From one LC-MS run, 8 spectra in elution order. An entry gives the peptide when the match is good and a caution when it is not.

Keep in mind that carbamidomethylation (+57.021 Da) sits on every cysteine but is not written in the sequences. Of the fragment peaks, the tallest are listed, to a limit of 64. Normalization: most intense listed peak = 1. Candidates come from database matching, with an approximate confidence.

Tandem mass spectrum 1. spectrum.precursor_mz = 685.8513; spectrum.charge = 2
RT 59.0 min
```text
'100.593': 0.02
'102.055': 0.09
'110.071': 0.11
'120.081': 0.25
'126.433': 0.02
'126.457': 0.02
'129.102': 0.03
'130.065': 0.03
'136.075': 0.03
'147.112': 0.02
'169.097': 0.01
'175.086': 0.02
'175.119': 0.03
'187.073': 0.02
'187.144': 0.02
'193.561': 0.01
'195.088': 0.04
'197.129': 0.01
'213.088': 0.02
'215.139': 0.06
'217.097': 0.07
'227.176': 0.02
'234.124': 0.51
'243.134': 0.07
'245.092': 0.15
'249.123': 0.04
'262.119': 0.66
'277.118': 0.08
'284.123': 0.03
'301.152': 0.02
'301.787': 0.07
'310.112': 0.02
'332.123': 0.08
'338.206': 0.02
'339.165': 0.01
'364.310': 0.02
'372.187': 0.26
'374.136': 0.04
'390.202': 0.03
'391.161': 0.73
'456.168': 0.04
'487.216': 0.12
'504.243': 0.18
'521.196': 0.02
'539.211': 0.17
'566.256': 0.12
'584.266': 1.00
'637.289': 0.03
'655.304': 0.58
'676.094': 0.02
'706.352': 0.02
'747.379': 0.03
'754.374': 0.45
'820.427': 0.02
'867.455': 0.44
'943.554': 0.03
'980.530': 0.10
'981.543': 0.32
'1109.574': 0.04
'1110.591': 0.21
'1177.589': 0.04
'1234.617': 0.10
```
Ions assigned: imm E 102.055; imm F 120.081; y1-H2O 129.102; y1 147.112; AP internal 169.097; DA internal 187.073; PD internal 213.088; EI-CO internal 215.139; II internal 227.176; a2 234.124; EI internal 243.134; b2-NH3 245.092; FE-CO internal 249.123; b2 262.119; FE internal 277.118; y3-NH3 284.123; y3 301.152; y4 372.187; b3-NH3 374.136; FEI internal 390.202; b3 391.161; y5 487.216; b4 504.243; y6-H2O 566.256; y6 584.266; y7-H2O 637.289; y7 655.304; y8 754.374; y9 867.455; y10 980.530; y11 1109.574
Best match: NFEIIVAPDAN(-17.03)GK, probability 70%

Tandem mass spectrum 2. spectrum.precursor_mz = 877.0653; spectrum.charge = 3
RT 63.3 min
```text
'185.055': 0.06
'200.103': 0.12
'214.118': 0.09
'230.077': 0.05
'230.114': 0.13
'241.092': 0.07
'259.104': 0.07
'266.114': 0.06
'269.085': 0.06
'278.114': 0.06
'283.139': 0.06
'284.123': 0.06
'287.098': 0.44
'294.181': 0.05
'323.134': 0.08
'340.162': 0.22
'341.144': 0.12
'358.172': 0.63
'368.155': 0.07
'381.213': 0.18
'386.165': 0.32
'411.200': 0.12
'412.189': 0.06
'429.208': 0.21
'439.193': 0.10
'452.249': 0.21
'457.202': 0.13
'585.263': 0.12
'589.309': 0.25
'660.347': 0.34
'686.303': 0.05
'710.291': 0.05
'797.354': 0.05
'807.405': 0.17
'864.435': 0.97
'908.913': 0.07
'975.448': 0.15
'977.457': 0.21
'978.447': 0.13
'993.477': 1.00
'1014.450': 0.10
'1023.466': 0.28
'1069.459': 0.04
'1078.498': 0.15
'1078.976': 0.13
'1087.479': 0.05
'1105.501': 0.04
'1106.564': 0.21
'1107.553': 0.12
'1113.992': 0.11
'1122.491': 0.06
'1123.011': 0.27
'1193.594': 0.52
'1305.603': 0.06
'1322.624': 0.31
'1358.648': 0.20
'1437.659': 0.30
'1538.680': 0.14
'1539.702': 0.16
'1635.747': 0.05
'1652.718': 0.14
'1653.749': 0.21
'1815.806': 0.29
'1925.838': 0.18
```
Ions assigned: AQ internal 200.103; GGV internal 214.118; b3 230.077; QT internal 230.114; a4 259.104; b4-H2O 269.085; YN internal 278.114; b4 287.098; y2 294.181; a5 358.172; b5-H2O 368.155; y3 381.213; b5 386.165; a6 429.208; b6-H2O 439.193; y4 452.249; b6 457.202; b7 585.263; y5 589.309; y6 660.347; b8 686.303; y7 807.405; y8 864.435; y9 993.477; y18-NH3++ 1014.450; y10 1106.564; y20-NH3++ 1113.992; y11 1193.594; y12-NH3 1305.603; y12 1322.624; y13 1437.659; y16 1815.806
Best match: N(+0.98)GGGVAQTQYNTDESIEGFAHASFK, probability 99%

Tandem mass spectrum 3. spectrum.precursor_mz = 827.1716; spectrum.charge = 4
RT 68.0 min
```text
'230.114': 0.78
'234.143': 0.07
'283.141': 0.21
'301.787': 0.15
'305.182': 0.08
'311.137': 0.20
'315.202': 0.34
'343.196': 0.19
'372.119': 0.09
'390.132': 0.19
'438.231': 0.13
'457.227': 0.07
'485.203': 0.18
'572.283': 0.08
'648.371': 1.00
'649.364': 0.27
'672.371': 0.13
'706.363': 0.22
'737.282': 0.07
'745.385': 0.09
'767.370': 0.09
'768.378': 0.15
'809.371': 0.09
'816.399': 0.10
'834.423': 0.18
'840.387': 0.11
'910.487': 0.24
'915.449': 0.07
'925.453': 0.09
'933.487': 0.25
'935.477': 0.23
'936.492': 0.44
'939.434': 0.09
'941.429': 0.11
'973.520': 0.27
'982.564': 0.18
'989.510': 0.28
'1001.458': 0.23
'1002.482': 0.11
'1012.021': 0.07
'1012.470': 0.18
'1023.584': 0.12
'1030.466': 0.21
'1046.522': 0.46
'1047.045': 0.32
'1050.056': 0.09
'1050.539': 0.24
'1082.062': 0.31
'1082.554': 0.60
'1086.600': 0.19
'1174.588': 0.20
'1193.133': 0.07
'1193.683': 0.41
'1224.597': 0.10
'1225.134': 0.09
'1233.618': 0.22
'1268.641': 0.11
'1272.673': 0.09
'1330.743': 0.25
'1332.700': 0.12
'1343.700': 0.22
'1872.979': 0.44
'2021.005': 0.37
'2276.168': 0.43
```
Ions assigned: b3 230.114; a4 315.202; b4 343.196; y4 438.231; y6 648.371; b10-H2O 840.387; y8 910.487; b11-H2O 941.429; y18-NH3++ 1002.482; b12-H2O 1012.470; y9 1023.584; b12 1030.466; y19++ 1046.522; y20-CH4SO++ 1050.056; y20++ 1082.062; y11 1193.683; y12 1330.743; y25++ 1332.700; y18 2021.005; y21 2276.168
Best match: TAGLGGGQESTAIAAM(+15.99)STFAHHGIIYVPLGYAK, probability 85%

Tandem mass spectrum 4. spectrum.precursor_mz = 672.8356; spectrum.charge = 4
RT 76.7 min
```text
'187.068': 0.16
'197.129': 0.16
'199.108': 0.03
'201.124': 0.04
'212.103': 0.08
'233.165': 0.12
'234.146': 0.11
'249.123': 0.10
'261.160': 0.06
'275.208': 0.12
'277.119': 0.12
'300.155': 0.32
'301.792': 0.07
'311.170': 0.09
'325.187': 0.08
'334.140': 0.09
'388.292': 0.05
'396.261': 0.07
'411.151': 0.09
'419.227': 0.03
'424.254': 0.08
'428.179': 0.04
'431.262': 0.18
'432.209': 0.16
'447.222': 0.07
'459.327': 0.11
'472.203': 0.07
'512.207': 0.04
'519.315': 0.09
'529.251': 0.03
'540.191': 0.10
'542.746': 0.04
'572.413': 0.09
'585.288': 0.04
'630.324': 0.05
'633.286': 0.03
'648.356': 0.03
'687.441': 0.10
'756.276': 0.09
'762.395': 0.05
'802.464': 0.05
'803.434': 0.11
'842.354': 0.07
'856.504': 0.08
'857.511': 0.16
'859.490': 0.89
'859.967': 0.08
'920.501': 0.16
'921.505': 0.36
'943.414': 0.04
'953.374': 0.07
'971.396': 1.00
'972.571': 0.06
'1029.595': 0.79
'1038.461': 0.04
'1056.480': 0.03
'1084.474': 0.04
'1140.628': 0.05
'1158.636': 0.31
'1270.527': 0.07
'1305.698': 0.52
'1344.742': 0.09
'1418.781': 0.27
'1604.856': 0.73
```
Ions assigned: b2-NH3 199.108; LF-CO internal 233.165; FE-CO internal 249.123; LF internal 261.160; y2 275.208; FE internal 277.119; b3-NH3 300.155; FEG internal 334.140; y3 388.292; PTDD(-18.01) internal 411.151; b4 432.209; GELF internal 447.222; y4 459.327; PTDD(-18.01)E internal 540.191; b10++ 542.746; y5 572.413; y6 687.441; y7 802.464; b8 842.354; y8 859.490; b9-H2O 953.374; b9 971.396; y9 972.571; y10 1029.595; a10 1056.480; b10 1084.474; y11-H2O 1140.628; y11 1158.636; y12 1305.698; y13 1418.781; y15 1604.856
Best match: SKTDPTDD(-18.01)ELGELFEGIGDDIAIKK, probability 40%; alternatively SKTDPTD(-18.01)DELGELFEGIGDDIAIKK, probability 40%; alternatively SKTDPT(-18.01)DDELGELFEGIGDDIAIKK, probability 5%
These differ only in where the modification sits.

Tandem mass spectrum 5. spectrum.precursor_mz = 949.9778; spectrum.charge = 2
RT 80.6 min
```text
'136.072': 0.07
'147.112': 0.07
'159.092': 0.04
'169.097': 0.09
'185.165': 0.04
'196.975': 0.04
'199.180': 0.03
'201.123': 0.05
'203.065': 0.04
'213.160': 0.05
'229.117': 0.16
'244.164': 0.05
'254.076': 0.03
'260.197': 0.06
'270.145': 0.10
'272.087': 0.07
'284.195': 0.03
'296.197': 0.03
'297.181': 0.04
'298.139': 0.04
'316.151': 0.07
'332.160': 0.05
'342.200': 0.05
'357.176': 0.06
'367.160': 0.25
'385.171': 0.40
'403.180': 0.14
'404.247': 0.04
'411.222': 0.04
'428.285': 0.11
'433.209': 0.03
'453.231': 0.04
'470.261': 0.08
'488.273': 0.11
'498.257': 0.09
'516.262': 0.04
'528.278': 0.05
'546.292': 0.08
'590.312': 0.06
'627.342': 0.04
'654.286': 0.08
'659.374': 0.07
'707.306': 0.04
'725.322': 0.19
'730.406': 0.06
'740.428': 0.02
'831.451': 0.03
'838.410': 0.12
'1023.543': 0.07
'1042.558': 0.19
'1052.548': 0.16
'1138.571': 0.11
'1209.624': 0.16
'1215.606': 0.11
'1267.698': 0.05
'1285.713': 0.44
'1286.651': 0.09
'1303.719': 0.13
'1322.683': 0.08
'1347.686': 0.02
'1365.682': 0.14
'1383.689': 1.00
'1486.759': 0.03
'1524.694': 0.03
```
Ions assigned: y1 147.112; PA internal 169.097; a2 201.123; DS internal 203.065; b2 229.117; y2 244.164; b3-H2O 298.139; b3 316.151; PAY internal 332.160; b4-H2O 385.171; b4 403.180; PAYT internal 433.209; a5 488.273; b5-H2O 498.257; b5 516.262; PAYTL internal 546.292; y6-H3PO4 627.342; y5 654.286; PAYTLI internal 659.374; y6-H2O 707.306; y6 725.322; y7-H3PO4 740.428; y7 838.410; y9 1052.548; y10 1215.606; y12-H3PO4 1285.713; y11 1286.651; y12-H2O 1365.682; y12 1383.689
Best match: LDSSIPAYTLIATQT(+79.97)PK, probability 90%; alternatively LDSSIPAYTLIAT(+79.97)QTPK, probability 5%
These differ only in where the modification sits.

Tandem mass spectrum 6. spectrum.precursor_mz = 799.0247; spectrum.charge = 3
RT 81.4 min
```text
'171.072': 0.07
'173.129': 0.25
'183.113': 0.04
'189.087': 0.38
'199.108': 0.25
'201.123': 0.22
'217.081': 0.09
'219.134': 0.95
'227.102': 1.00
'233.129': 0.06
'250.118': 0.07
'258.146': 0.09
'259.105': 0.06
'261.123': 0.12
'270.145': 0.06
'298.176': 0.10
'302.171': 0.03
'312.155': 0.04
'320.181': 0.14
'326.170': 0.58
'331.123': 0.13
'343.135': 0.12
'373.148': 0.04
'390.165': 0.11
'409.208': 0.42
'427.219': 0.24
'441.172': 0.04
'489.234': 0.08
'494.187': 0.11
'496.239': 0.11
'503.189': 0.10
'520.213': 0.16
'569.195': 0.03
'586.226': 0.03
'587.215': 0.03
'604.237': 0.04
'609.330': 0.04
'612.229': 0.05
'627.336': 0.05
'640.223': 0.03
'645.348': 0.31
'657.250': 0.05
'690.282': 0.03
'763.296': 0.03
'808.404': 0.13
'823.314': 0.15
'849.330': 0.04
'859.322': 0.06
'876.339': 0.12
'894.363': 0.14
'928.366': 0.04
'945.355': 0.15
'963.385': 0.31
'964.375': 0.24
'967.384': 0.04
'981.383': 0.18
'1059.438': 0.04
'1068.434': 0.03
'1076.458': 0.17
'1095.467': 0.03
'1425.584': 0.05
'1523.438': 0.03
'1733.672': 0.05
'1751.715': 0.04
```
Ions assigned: TS internal 189.087; PE-CO internal 199.108; y2-H2O 201.123; SE internal 217.081; y2 219.134; PE internal 227.102; YP-CO internal 233.129; b3 259.105; YP internal 261.123; y3-H2O 302.171; y3 320.181; PEV internal 326.170; SEN internal 331.123; b4 373.148; YPE internal 390.165; PEVT internal 427.219; YPEV internal 489.234; SENY internal 494.187; b5-NH3 503.189; b5 520.213; b6-NH3 604.237; y6-H2O 627.336; y6 645.348; b7-H2O 690.282; y7 808.404; b8 823.314; b9-H2O 876.339; b9 894.363; b10-H2O 963.385; b10-NH3 964.375; b10 981.383; b11-H2O 1076.458; b16-NH3 1733.672
Best match: NGSNFTSDASISENYYPEVTSL, probability 90%

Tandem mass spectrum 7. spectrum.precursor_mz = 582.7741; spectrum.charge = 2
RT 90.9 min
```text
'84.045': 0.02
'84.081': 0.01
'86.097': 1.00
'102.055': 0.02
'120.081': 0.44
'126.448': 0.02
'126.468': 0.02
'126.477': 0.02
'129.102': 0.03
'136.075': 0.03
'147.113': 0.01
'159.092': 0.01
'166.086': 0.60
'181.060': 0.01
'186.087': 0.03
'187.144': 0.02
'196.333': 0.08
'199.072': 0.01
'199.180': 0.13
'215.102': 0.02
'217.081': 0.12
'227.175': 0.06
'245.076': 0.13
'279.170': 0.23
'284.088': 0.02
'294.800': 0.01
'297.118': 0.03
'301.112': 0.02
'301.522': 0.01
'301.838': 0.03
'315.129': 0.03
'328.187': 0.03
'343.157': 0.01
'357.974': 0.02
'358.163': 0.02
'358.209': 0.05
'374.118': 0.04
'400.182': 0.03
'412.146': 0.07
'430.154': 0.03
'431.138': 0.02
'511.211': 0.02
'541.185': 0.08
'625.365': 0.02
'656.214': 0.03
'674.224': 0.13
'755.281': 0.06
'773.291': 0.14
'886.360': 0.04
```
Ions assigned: imm E-H2O 84.045; imm L/I 86.097; imm E 102.055; imm F 120.081; y1 166.086; GQ internal 186.087; LL-CO internal 199.180; DV internal 215.102; a2 217.081; LL internal 227.175; b2 245.076; y2 279.170; EGQ-H2O internal 297.118; GQD internal 301.112; EGQ internal 315.129; DVL internal 328.187; b3 374.118; GQDV internal 400.182; EGQD internal 430.154; b4 431.138; b5-H2O 541.185; b6-H2O 656.214; b6 674.224; b7-H2O 755.281; b7 773.291
Best match: DEEGQDVLLF, probability 99%

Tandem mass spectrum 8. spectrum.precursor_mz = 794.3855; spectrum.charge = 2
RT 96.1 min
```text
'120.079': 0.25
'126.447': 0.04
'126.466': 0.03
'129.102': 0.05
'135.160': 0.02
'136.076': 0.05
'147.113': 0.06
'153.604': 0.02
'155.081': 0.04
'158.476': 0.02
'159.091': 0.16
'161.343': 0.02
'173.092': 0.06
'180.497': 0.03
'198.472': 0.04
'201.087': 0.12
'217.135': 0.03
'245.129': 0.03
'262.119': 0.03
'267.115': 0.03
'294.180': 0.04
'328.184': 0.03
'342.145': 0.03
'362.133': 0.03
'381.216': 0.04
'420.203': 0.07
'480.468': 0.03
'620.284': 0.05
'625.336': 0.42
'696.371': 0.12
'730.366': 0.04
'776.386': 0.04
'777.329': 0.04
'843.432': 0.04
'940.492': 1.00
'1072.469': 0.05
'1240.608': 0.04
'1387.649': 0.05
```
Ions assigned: imm F 120.079; y1-H2O 129.102; y1 147.113; imm W 159.091; a2 173.092; b2 201.087; PF-CO internal 217.135; PF internal 245.129; FGG internal 262.119; y2 294.180; y3 381.216; y5 625.336; y6 696.371; y7 843.432; y8 940.492; y11 1240.608
Best match: AEFGGWPFAPFSFK, probability 99%

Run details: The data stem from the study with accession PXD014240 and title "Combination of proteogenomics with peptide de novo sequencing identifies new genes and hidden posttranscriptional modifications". The sample originates from Sordaria macrospora. Sample details: strain: R19027 (wild type); genotype: wild type; genome: PRJNA391581; material: mycelium; time: 7 days; medium: BMM liquid medium; method: trypsin digestion, pH 8. Peptides were generated by digestion with trypsin.